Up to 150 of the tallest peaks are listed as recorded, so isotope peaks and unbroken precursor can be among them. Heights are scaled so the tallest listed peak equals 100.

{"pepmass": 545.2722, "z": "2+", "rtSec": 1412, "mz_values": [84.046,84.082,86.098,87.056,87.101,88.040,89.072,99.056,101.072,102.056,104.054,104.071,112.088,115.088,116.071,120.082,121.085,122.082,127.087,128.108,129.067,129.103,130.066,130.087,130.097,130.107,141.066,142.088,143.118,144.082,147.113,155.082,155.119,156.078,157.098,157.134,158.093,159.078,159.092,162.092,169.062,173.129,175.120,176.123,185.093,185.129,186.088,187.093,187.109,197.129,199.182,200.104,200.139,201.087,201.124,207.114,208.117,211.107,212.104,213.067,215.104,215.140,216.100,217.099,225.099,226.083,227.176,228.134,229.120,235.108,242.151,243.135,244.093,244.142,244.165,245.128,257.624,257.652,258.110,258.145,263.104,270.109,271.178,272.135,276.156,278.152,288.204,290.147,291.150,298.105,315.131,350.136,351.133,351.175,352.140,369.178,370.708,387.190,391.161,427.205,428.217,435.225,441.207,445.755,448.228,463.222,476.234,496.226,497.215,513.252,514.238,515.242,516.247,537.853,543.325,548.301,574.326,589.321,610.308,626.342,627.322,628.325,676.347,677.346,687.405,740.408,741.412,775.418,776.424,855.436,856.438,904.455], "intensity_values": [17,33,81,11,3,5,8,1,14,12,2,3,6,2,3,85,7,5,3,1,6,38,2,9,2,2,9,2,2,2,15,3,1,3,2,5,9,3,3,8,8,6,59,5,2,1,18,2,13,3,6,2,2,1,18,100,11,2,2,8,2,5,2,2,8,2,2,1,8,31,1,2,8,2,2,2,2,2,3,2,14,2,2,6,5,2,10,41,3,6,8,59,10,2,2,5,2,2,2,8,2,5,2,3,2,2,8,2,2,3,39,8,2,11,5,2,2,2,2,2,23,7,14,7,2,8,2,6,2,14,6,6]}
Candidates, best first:
1. SFDLISHN[Deamidated]R, almost certain
Modifications: deamidation on N8 | Intensity explained: 60% | Cleavages seen: 7 of 8 | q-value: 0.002 | Protein: Arf-GAP with SH3 domain, ANK repeat and PH domain-containing protein 1 (ASAP1, Q9ULH1) | Position in protein: 384-392 | Organism: Homo sapiens | Observed mass: 1088.530 Da | Order taken from the database: S1-F2
Explained peaks: [(86.098, "Imm-L/I"), (87.101, "Imm-L/I 13C"), (88.040, "Imm-D"), (112.088, "Imm-R-NH3"), (120.082, "Imm-F"), (121.085, "Imm-F 13C"), (158.093, "y1-NH3"), (173.129, "internal-IS-CO"), (175.120, "y1"), (176.123, "y1 13C"), (199.182, "internal-LI-CO"), (201.124, "internal-IS"), (207.114, "a2"), (208.117, "a2 13C"), (217.099, "b2-H2O"), (225.099, "internal-SH"), (227.176, "internal-LI"), (229.120, "internal-DL"), (235.108, "b2"), (257.624, "y4++"), (263.104, "internal-FD"), (272.135, "y2-H2O"), (290.147, "y2"), (291.150, "y2 13C"), (350.136, "b3"), (370.708, "y6++"), (427.205, "y3"), (428.217, "y7++"), (435.225, "a4"), (463.222, "b4"), (496.226, "y4-H2O"), (497.215, "y4-NH3"), (514.238, "y4"), (515.242, "y4 13C"), (516.247, "y4 13C2"), (627.322, "y5"), (628.325, "y5 13C"), (740.408, "y6"), (741.412, "y6 13C"), (855.436, "y7"), (856.438, "y7 13C")]

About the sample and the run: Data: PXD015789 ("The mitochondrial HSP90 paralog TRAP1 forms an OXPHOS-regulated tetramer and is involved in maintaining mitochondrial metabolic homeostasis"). The sample is from Homo sapiens. Conditions of this sample: strain: HEK293T; material: mitochondrial lysate pull-down; treatment: bait: TRAP1 E115A/R402A (low ATPase). Proteolysis: trypsin. The measurements used Q Exactive as the mass spectrometer and HCD for fragmentation.